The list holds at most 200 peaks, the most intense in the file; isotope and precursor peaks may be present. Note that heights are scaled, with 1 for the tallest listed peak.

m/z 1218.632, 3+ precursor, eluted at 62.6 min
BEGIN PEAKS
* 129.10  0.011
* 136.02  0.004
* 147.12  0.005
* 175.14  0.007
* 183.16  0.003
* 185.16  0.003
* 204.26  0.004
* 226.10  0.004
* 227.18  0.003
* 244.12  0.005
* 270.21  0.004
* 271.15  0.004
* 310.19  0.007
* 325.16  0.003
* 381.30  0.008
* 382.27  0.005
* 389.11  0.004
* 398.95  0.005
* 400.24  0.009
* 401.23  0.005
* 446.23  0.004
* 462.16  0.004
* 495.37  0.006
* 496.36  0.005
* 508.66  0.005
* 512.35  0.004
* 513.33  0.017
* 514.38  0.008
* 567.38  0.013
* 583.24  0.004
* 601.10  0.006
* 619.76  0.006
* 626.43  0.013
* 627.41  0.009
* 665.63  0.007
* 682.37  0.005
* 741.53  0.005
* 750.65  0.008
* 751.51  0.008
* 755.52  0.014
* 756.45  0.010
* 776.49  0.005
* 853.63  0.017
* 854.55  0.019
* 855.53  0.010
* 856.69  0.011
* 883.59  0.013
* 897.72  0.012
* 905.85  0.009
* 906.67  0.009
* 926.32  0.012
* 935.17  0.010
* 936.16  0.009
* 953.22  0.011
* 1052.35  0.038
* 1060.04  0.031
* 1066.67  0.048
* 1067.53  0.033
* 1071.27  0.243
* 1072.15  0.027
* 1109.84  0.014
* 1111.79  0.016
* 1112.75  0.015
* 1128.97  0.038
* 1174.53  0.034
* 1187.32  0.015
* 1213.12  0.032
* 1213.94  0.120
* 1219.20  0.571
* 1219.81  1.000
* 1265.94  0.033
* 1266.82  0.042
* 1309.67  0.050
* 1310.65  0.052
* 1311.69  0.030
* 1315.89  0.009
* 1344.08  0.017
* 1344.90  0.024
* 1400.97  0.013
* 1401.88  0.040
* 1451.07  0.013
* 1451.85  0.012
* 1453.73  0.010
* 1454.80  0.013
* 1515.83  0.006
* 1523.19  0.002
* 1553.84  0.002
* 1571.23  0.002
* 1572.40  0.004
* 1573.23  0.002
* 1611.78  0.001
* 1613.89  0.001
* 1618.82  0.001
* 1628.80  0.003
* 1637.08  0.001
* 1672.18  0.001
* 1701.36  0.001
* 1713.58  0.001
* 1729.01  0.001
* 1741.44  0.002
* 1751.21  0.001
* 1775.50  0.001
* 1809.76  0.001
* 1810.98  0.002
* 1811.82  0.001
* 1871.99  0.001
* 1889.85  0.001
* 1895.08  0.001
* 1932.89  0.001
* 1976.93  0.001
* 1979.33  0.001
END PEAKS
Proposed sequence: VGDKLLEVNGVALQDAEHHEAVEALRGAGAAVQMR
How sure: 90%
Molecular formula: C155H257N49O51S; Monoisotopic mass: 3652.8744 Da; Explained intensity: 10%; Backbone bonds with an ion: 13 of 34; Protein match: Protein scribble homolog (Scrib, Q80U72); Protein's organism: Mus musculus; Observed mass: 3652.874 Da; Residues whose order the peaks leave open: V1-K4, N9-V11, A12-Q14, A16-H18, H19-E20, A21-V22, A24-M34
Ions assigned: 1310.65 b25-H2O++, 1052.35 y20++, 1265.94 y24++, 854.55 b8, 513.33 b5, 755.52 b7, 1109.84 y21++, 1400.97 y27++, 626.43 b6, 883.59 y17++, 129.10 a2, 855.53 b8 13C, 400.24 b4, 750.65 y15++, 665.63 y13++, 175.14 y1, 495.37 b5-H2O, 601.10 y12++, 776.49 b15++, 244.12 a3

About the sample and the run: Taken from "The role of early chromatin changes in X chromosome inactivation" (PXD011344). The sample under study is from Mus musculus. Sample conditions: strain: TX1072 female embryonic stem cell line or derived clone; material: embryonic stem cell nuclear extract; extract: anti-FLAG immunoprecipitation, on-bead digest. Proteins were digested with trypsin. Fragmentation: HCD; instrument: Orbitrap Fusion. Fragment m/z values are accurate only to about 0.5.